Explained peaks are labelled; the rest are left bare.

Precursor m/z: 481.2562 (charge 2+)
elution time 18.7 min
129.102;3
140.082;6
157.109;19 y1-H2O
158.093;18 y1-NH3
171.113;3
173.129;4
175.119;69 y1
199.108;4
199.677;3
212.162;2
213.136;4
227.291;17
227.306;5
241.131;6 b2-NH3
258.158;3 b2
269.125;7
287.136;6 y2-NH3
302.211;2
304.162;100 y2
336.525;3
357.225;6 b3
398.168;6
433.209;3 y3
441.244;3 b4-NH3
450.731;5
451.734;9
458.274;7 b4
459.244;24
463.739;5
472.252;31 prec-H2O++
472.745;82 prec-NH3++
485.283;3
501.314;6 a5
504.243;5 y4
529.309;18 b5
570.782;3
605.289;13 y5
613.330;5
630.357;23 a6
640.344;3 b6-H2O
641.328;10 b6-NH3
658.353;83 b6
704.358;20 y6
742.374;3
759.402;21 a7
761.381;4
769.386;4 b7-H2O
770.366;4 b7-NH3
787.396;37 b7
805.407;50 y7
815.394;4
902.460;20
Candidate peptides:
- RTVTAEER, confident
Mass error: -1.0 ppm; Share of listed intensity explained: 81%; Neutral mass: 960.498 Da

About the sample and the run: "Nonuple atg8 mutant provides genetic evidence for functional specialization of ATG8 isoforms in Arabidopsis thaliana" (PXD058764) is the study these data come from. Organism of origin: Arabidopsis thaliana. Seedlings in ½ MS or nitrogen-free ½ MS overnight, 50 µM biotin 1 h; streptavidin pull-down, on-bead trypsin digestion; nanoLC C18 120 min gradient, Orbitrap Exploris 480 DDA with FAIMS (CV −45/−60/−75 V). Sample conditions: strain: Col-0; material: seedlings, 7-day-old; extract: streptavidin pull-down of biotinylated proteins, on-bead trypsin digest. The protease here was trypsin. The spectra come from Orbitrap Exploris 480, and fragmentation was by HCD.